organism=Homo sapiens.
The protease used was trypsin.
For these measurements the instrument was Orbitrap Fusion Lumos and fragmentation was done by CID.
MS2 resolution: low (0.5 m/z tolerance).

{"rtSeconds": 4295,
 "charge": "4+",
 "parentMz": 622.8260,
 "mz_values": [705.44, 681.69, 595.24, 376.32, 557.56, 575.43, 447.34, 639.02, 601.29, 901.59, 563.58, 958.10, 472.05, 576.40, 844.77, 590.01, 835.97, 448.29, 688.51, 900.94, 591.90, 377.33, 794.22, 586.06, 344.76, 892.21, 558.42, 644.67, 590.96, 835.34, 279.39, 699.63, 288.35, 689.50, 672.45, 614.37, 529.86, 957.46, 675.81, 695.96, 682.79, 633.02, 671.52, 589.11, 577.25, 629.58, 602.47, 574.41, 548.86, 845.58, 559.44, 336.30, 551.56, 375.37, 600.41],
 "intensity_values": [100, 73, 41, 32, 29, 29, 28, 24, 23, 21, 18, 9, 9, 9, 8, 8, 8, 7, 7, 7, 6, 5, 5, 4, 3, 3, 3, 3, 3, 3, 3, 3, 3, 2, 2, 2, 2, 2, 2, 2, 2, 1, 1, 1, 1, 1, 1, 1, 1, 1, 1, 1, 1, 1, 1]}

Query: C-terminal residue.
Lysine, i.e. K.

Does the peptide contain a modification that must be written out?
Yes. What should be reported: a TMT 6/10/11-plex tag on the N-terminus, oxidation on M6 and a TMT 6/10/11-plex tag on K18.

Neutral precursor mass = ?
2487.275 Da, i.e. (m/z − 1.00728) × 4.

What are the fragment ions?
* 288.35 = y3++
* 344.76 = y4++
* 376.32 = y1+
* 377.33 = y1+ iso1
* 447.34 = y2+
* 448.29 = y2+ iso1
* 557.56 = b13-H2O+++ or y3-H2O+
* 563.58 = b13+++
* 575.43 = y3+
* 576.40 = y3+ iso1
* 601.29 = b8++ or b14+++
* 639.02 = b15+++
* 644.67 = y10++
* 681.69 = b16+++
* 705.44 = b17+++
* 794.22 = b12++
* 844.77 = b13++
* 900.94 = b14++

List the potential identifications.
  [+229.1629]-WYHGHM[+15.9949]SGGQAETLLQAK[+229.1629] | very high, 98%